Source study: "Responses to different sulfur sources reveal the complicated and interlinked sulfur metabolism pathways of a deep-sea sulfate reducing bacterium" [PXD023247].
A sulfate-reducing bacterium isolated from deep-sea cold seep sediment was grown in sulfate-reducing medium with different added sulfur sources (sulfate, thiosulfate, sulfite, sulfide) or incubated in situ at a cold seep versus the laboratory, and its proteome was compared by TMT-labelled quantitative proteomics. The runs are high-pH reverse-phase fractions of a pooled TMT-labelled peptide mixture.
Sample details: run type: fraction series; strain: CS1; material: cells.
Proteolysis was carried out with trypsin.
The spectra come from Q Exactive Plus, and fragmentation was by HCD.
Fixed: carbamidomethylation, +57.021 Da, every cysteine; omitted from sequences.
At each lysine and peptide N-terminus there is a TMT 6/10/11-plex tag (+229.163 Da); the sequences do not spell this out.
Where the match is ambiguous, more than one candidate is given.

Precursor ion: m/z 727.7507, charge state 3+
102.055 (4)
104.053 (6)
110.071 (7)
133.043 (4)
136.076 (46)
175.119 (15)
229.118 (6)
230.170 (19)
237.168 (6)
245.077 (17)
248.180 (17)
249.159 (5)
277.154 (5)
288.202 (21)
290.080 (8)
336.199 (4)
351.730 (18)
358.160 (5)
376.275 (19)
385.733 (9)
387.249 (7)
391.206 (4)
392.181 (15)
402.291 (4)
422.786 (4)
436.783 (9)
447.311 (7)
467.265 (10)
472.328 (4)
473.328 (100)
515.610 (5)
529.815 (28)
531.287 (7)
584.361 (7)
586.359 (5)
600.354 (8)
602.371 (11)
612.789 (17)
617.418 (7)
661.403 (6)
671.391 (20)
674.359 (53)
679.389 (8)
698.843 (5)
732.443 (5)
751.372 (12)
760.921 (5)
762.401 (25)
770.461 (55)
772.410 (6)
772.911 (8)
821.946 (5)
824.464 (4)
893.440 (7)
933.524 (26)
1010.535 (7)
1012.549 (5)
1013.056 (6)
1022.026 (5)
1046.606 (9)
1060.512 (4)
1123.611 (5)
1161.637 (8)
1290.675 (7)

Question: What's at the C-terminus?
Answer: That is arginine (R).

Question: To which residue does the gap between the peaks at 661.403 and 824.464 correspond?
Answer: The peaks are 163.061 apart, matching tyrosine (Y) with residue mass 163.063.

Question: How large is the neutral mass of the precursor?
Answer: The calculation (m/z − 1.00728) × 3 returns 2180.230 Da.

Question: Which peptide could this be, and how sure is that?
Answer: KDAVADLGEYPYLIR - high

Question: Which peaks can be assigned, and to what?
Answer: imm E (102.055) | imm Y (136.076) | y1 (175.119) | cleaved tag (230.170) | y2 (288.202) | b2²⁺ (351.730) | b3²⁺ (387.249) | b4²⁺ (436.783) | b6²⁺ (529.815) | b7²⁺ (586.359) | y5 (661.403) | b9²⁺ (679.389) | b10²⁺ (760.921) | y6 (824.464) | y8 (1010.535) | y9 (1123.611)
Probably mixed in: QIEAVYLDEMCEPK (3+, m/z 728.38): y1 (376.275) | y2 (473.328) | b3 (600.354) | y3 (602.371) | b4 (671.391) | y4 (762.401) | b5 (770.461) | y5 (893.440) | b6 (933.524) | b7 (1046.606) | b8 (1161.637) | b9 (1290.675)